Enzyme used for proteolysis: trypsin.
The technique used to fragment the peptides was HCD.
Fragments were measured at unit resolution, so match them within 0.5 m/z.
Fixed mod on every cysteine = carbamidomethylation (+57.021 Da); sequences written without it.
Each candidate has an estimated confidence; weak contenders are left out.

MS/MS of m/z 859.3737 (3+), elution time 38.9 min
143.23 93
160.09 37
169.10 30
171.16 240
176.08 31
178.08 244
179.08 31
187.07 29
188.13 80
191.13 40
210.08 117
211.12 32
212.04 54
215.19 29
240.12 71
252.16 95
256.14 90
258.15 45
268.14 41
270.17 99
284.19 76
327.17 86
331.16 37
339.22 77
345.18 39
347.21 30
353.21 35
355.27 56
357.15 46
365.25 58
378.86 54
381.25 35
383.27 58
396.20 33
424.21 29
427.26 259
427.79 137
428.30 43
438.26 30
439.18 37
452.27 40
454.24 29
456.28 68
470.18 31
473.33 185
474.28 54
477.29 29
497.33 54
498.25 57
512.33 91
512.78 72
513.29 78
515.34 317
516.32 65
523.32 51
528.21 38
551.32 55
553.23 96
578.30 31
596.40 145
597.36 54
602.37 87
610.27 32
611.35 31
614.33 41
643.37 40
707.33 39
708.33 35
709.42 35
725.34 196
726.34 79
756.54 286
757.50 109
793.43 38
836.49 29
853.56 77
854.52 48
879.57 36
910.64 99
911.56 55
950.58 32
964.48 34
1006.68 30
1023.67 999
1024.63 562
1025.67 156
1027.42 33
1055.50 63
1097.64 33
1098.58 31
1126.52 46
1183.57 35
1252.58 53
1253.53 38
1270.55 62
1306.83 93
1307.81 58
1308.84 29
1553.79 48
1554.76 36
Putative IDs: unknown